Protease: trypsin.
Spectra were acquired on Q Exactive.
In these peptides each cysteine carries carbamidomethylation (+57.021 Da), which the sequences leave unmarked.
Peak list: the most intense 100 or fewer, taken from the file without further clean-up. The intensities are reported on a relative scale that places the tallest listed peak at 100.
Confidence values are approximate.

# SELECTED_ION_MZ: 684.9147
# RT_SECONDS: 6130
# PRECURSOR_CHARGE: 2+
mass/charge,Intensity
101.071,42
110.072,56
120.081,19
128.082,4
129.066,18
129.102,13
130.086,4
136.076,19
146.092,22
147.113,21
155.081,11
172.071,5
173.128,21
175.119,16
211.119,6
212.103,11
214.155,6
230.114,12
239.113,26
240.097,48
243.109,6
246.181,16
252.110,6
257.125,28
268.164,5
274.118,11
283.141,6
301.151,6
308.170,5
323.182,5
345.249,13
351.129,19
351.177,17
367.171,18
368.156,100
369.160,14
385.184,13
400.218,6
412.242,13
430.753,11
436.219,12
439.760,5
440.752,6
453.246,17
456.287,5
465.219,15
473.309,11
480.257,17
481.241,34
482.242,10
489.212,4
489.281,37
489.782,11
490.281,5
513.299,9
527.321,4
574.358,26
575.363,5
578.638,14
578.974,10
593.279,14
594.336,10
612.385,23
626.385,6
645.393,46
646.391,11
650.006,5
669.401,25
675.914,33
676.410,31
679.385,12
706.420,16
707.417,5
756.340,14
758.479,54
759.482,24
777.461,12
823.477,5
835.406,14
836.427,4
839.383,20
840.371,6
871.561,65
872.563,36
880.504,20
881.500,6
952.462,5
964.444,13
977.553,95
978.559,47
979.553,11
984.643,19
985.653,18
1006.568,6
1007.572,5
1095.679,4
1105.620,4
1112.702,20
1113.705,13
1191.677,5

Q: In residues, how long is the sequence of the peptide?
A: Length: 12 residues.

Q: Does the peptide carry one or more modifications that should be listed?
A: None to report.

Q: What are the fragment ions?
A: 147.113 y1, 246.181 y2, 345.249 y3, 473.309 y4, 574.358 y5, 645.393 y6, 758.479 y7, 871.561 y8, 984.643 y9, 1112.702 y10, 257.125 b2, 385.184 b3, 129.102 y1-18, 130.086 y1-17, 1095.679 y10-17, 239.113 b2-18, 240.097 b2-17, 367.171 b3-18, 368.156 b3-17, 480.257 b4-18, 481.241 b4-17, 706.420 b6-18, 777.461 b7-18, 1006.568 b9-18, 101.071 a1, 675.914 parent-18^2, 212.103 int TQ-18, 230.114 int TQ, 283.141 int ATQ-18, 301.151 int ATQ, 400.218 int ATQV, 369.160 b3-17 13C, 482.242 b4-17 13C, 575.363 y5 13C, 646.391 y6 13C, 676.410 parent-18^2 13C, 707.417 b6-18 13C, 759.482 y7 13C, 872.563 y8 13C, 985.653 y9 13C, 1007.572 b9-18 13C, 1113.705 y10 13C

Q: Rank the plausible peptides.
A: QQQILLATQVVK
ID confidence: confident

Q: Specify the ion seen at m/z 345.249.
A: m/z 345.249 is identified as y3, representing the last 3 residues (VVK), charge 1+.

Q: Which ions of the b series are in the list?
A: b2 and b3.

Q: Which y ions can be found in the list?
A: y1, y2, y3, y4, y5, y6, y7, y8, y9 and y10.

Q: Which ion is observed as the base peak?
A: The signal at m/z 368.156 corresponds to b3-17, namely the first 3 residues (QQQ), charge 1+ after loss of ammonia.